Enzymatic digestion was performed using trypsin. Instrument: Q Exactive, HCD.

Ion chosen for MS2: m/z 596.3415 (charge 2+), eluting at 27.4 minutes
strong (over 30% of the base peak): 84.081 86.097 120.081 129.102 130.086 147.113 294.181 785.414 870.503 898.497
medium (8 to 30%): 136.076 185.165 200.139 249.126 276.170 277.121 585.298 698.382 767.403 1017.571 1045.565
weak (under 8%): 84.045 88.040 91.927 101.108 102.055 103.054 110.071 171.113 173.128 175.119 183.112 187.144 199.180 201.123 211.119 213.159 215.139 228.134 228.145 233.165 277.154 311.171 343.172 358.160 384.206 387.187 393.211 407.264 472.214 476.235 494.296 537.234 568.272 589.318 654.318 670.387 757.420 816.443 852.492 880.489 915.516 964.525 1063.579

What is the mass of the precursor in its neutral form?
The expression (m/z − 1.00728) × 2 evaluates to 1190.668 Da.

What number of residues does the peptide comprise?
Length: 10 residues.

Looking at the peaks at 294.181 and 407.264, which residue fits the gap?
The interval measures 113.083 and matches leucine or isoleucine (L/I), residue mass 113.084.

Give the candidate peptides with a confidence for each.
{"ARDELLSIFK": "99%"}

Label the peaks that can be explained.
84.045 immonium E-H2O, 84.081 immonium K-NH3, 86.097 immonium L/I, 88.040 immonium D, 101.108 immonium K, 102.055 immonium E, 120.081 immonium F, 129.102 y1-H2O, 130.086 y1-NH3, 147.113 y1, 173.128 int(LS-CO), 183.112 int(LS-H2O), 201.123 int(LS), 211.119 b2-NH3, 228.145 b2, 276.170 y2-H2O, 277.154 y2-NH3, 294.181 y2, 343.172 b3, 358.160 int(DEL), 384.206 b7-H2O++, 393.211 b7++, 407.264 y3, 472.214 b4, 494.296 y4, 568.272 b5-NH3, 585.298 b5, 670.387 a6, 698.382 b6, 757.420 a7, 767.403 b7-H2O, 785.414 b7, 870.503 a8, 880.489 b8-H2O, 898.497 b8, 964.525 y8, 1017.571 a9, 1045.565 b9

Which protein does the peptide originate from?
Phenylalanine--tRNA ligase alpha subunit (pheS, B5Y859, Coprothermobacter proteolyticus), residues 114 to 123.

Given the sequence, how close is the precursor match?
Error +2.1 ppm vs. calculated m/z 596.3402.

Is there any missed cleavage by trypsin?
1 skipped, after R2.